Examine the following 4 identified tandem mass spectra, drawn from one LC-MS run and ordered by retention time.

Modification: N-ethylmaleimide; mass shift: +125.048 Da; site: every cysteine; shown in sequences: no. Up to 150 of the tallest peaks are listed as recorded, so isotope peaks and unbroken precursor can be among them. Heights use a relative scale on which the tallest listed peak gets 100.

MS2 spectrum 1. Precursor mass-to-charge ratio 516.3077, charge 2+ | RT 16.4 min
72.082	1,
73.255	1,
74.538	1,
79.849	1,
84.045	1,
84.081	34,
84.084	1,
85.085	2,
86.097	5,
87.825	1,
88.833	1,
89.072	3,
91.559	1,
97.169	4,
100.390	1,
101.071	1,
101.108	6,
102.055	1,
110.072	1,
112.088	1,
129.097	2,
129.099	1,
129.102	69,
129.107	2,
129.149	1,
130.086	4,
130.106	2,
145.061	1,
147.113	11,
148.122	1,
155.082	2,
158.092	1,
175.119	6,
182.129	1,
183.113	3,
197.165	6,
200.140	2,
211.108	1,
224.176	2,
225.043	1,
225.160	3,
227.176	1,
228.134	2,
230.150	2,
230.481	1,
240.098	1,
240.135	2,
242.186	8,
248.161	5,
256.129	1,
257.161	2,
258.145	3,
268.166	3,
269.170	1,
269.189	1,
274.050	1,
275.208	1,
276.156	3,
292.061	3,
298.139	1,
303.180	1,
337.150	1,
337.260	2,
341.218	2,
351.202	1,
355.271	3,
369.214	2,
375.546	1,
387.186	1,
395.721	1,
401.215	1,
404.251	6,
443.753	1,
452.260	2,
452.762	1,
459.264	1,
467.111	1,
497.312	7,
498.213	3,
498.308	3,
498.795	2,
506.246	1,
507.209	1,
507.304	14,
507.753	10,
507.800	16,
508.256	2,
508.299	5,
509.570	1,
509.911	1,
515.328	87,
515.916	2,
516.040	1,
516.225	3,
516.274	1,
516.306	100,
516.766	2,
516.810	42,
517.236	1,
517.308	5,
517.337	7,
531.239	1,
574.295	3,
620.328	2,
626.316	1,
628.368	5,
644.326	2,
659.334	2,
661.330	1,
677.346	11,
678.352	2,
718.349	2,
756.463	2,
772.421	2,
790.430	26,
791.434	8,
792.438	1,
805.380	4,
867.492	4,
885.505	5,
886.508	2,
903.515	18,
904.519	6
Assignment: KLLGTDKEK
Reliability: secure
Also possible: -
Mods: none
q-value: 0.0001
Protein: Secretory 24CD, isoform C (Sec24CD, M9PC99)
Identified fragments: 84.05 -> immonium E-H2O; 84.08 -> immonium K-NH3; 85.09 -> immonium K-NH3 13C; 86.10 -> immonium L/I; 101.11 -> a_1; 102.06 -> immonium E; 129.10 -> y_1-H2O; 130.09 -> y_1-NH3; 147.11 -> y_1; 224.18 -> b_2-H2O; 225.16 -> b_2-NH3; 227.18 -> int. LL; 242.19 -> b_2; 258.15 -> y_2-H2O; 276.16 -> y_2; 337.26 -> b_3-H2O; 355.27 -> b_3; 387.19 -> int. LGTD; 395.72 -> y_7++; 404.25 -> y_3; 452.26 -> y_8++; 452.76 -> y_8++ 13C; 507.30 -> precursor-H2O++; 507.80 -> precursor-NH3++; 508.30 -> precursor-NH3++ 13C; 516.31 -> precursor++; 516.81 -> precursor++ 13C; 517.31 -> precursor++ 13C2; 620.33 -> y_5; 628.37 -> b_6; 659.33 -> y_6-H2O; 677.35 -> y_6; 678.35 -> y_6 13C; 756.46 -> b_7; 772.42 -> y_7-H2O; 790.43 -> y_7; 791.43 -> y_7 13C; 792.44 -> y_7 13C2; 867.49 -> b_8-H2O; 885.51 -> b_8; 886.51 -> b_8 13C; 903.52 -> y_8; 904.52 -> y_8 13C

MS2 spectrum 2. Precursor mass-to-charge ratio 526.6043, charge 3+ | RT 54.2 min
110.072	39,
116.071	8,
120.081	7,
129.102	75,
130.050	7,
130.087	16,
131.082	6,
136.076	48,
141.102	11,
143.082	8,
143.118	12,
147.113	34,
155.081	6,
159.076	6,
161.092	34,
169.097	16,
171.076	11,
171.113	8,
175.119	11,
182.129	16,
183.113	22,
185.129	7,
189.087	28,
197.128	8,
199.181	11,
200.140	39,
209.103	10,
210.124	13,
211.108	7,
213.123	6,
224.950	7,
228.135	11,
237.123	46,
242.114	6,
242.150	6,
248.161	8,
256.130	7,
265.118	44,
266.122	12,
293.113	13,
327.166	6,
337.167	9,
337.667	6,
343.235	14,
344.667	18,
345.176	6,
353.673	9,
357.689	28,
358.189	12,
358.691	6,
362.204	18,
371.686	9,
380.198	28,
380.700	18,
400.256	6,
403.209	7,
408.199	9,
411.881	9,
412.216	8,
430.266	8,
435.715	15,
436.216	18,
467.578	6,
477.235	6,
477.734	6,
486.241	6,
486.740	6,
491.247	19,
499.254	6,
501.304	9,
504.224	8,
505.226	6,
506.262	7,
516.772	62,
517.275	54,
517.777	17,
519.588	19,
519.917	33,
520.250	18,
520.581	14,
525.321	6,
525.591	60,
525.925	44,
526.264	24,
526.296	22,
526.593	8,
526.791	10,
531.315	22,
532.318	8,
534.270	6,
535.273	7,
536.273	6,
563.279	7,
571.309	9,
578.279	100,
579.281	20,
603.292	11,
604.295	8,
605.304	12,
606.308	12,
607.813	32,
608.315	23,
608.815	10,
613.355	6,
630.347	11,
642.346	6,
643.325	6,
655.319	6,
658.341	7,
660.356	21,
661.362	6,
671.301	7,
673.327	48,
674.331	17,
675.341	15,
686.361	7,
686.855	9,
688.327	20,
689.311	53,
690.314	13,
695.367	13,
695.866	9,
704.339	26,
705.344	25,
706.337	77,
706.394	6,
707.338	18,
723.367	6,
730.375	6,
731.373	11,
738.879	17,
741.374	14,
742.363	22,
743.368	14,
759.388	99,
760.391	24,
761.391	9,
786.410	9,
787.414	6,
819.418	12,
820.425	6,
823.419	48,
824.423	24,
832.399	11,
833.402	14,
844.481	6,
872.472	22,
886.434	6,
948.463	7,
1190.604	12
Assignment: TSAKLEEIQSENTK
Reliability: secure
Also possible: -
Mods: none
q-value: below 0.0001
Protein: Golgin-245 (Golgin245, Q9W1R3)
Identified fragments: 116.07 -> y_2-NH3++; 129.10 -> y_1-H2O; 130.09 -> y_1-NH3; 131.08 -> int. SA-CO; 147.11 -> y_1; 159.08 -> int. SA; 161.09 -> a_2; 171.08 -> b_2-H2O; 189.09 -> b_2; 200.14 -> int. AK; 237.12 -> y_4-H2O++; 242.11 -> b_3-H2O; 242.15 -> b_5-H2O++; 248.16 -> y_2; 344.67 -> y_6-H2O++; 345.18 -> y_3-NH3; 353.67 -> y_6++; 362.20 -> y_3; 371.69 -> b_7-NH3++; 380.20 -> b_7++; 380.70 -> b_7++ 13C; 400.26 -> int. SAKL; 491.25 -> y_4; 501.30 -> b_5; 578.28 -> y_5; 579.28 -> y_5 13C; 630.35 -> b_6; 686.36 -> y_12-H2O++; 686.86 -> y_12-NH3++; 688.33 -> y_6-H2O; 689.31 -> y_6-NH3; 690.31 -> y_6-NH3 13C; 695.37 -> y_12++; 695.87 -> y_12++ 13C; 706.34 -> y_6; 707.34 -> y_6 13C; 738.88 -> y_13++; 741.37 -> b_7-H2O; 742.36 -> b_7-NH3; 743.37 -> b_7-NH3 13C; 759.39 -> b_7; 760.39 -> b_7 13C; 761.39 -> b_7 13C2; 819.42 -> y_7; 820.43 -> y_7 13C; 844.48 -> a_8; 872.47 -> b_8; 948.46 -> y_8

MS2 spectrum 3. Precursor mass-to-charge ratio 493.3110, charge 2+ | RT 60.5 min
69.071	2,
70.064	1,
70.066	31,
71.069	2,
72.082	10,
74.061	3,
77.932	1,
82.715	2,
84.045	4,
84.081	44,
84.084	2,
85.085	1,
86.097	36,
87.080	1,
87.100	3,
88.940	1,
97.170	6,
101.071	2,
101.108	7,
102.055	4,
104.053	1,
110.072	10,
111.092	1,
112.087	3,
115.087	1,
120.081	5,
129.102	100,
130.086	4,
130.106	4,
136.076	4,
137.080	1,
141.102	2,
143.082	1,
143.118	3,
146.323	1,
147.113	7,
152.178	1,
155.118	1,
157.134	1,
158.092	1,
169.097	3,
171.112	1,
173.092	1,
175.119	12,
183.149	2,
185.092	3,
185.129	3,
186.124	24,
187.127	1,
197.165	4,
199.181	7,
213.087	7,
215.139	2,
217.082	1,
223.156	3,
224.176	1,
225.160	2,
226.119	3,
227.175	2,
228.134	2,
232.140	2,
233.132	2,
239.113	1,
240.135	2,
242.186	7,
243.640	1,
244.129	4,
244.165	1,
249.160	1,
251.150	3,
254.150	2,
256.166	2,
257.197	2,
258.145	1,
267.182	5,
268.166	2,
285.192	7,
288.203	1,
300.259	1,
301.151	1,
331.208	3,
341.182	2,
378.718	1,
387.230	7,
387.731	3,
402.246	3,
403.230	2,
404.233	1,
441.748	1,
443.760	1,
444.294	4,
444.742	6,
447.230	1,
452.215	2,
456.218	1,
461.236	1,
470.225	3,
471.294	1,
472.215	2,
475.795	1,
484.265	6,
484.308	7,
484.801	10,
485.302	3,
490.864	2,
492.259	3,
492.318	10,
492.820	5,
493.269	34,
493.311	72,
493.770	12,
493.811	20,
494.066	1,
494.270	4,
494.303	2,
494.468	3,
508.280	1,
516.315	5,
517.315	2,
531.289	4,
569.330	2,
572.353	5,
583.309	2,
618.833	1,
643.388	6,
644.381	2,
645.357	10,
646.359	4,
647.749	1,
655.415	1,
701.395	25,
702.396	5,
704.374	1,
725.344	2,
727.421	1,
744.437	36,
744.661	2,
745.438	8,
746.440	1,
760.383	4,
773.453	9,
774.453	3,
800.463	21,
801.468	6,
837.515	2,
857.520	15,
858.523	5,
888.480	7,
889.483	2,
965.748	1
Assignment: KLTAQLVGR
Reliability: secure
Also possible: -
Mods: none
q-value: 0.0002
Protein: RanBP21 (Ranbp21, Q9BP41)
Identified fragments: 72.08 -> immonium V; 74.06 -> immonium T; 84.05 -> immonium Q-NH3; 84.08 -> immonium K-NH3; 85.09 -> immonium K-NH3 13C; 86.10 -> immonium L/I; 87.10 -> immonium L/I 13C; 101.07 -> immonium Q; 101.11 -> a_1; 112.09 -> immonium R-NH3; 158.09 -> y_1-NH3; 175.12 -> y_1; 224.18 -> b_2-H2O; 225.16 -> b_2-NH3; 232.14 -> y_2; 242.19 -> b_2; 301.15 -> int. TAQ; 331.21 -> y_3; 444.29 -> y_4; 484.31 -> precursor-H2O++; 484.80 -> precursor-NH3++; 485.30 -> precursor-NH3++ 13C; 493.31 -> precursor++; 493.81 -> precursor++ 13C; 572.35 -> y_5; 643.39 -> y_6; 655.42 -> b_6; 744.44 -> y_7; 745.44 -> y_7 13C; 746.44 -> y_7 13C2; 857.52 -> y_8; 858.52 -> y_8 13C

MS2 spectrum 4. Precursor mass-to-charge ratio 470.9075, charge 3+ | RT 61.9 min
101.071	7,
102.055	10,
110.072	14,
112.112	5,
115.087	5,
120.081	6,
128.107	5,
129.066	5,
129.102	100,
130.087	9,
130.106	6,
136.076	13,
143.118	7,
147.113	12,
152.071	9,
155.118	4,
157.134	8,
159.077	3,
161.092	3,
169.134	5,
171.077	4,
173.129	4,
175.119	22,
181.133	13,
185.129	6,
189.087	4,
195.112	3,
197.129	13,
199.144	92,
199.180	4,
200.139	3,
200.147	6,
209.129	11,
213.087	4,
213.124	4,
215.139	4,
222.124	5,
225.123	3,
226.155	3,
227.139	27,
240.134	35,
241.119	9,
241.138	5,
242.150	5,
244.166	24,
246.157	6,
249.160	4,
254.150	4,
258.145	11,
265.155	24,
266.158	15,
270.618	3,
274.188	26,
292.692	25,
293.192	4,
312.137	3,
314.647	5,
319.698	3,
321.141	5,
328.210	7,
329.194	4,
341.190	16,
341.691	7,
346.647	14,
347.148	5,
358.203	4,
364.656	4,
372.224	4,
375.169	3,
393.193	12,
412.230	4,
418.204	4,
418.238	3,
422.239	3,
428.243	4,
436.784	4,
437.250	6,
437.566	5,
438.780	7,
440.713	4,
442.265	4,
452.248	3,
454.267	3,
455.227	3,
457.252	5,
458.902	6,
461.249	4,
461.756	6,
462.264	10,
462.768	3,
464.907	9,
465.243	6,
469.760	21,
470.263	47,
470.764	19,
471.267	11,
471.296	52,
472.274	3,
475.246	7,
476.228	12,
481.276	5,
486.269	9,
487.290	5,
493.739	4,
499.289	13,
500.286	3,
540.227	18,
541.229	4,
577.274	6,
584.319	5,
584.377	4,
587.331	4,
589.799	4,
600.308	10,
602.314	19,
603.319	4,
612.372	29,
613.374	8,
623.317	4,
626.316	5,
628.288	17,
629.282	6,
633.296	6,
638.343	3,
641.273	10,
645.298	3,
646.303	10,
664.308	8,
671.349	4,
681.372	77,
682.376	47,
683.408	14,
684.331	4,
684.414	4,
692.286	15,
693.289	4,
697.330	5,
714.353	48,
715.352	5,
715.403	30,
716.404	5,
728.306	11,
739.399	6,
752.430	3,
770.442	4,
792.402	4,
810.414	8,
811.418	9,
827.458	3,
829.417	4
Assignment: AGLKEIASTM[Oxidation]M[Oxidation]AR
Reliability: probable
Also possible: -
Mods: oxidation on M10 and oxidation on M11
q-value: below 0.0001
Protein: Pre-mRNA-processing factor 6 (Prp6, Q9VVU6)
Identified fragments: 101.07 -> a_2; 102.06 -> immonium E; 129.07 -> b_2; 175.12 -> y_1; 242.15 -> b_3; 246.16 -> y_2; 270.62 -> y_4++; 312.14 -> y_5-H2O++; 321.14 -> y_5++; 329.19 -> y_3-CH4SO; 364.66 -> y_6++; 393.19 -> y_3; 464.91 -> precursor-H2O+++; 465.24 -> precursor-H2O+++ 13C; 471.30 -> a_5; 476.23 -> y_4-CH4SO; 481.28 -> b_5-H2O; 499.29 -> b_5; 540.23 -> y_4; 541.23 -> y_4 13C; 577.27 -> y_5-CH4SO; 584.38 -> a_6; 612.37 -> b_6; 613.37 -> b_6 13C; 641.27 -> y_5; 664.31 -> y_6-CH4SO; 683.41 -> b_7; 684.41 -> b_7 13C; 728.31 -> y_6; 752.43 -> b_8-H2O; 770.44 -> b_8

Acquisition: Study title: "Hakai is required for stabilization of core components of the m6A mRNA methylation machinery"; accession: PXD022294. The sample comes from Drosophila melanogaster. Sample conditions: strain: S2R+; material: cells; genotype: control knockdown (lacZ dsRNA). Peptides were generated by digestion with trypsin. Fragment spectra were generated by HCD and measured on Q Exactive Plus.